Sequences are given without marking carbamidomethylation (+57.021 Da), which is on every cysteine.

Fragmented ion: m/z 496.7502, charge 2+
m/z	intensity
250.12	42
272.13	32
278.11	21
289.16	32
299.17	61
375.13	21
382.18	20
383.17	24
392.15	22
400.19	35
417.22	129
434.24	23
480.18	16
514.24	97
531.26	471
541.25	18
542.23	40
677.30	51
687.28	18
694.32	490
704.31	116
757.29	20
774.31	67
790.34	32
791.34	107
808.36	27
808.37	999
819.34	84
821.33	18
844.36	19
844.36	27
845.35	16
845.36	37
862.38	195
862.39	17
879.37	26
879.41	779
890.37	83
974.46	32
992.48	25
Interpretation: IANYNQNR
Probability correct: 0.99
PTMs: none
Chemical formula: C41H65N15O14
Theoretical neutral mass: 991.4835 Da
Precursor mass error: +2.3 ppm
Explained intensity: 82%
Bond coverage: 6 of 7
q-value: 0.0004
Source protein: TonB-dependent receptor (CCNA_00210, A0A0H3C4Q2)
Observed mass: 991.486 Da
Specificity: one end was not made by the enzyme
Order taken from the database: N7-R8
Fragment matches: {"y2": 289.16, "y3": 417.22, "y4": 531.26, "y5": 694.32, "y6": 808.37, "y7": 879.41, "b3": 299.17, "y2-NH3": 272.13, "y3-NH3": 400.19, "y4-NH3": 514.24, "y5-NH3": 677.30, "y6-NH3": 791.34, "y7-NH3": 862.38, "prec": 992.48, "internal NY-CO": 250.12, "internal NY": 278.11, "internal NYN": 392.15}

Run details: Origin (species): Caulobacter vibrioides NA1000. Digested with trypsin. The instrument in this experiment was timsTOF Pro.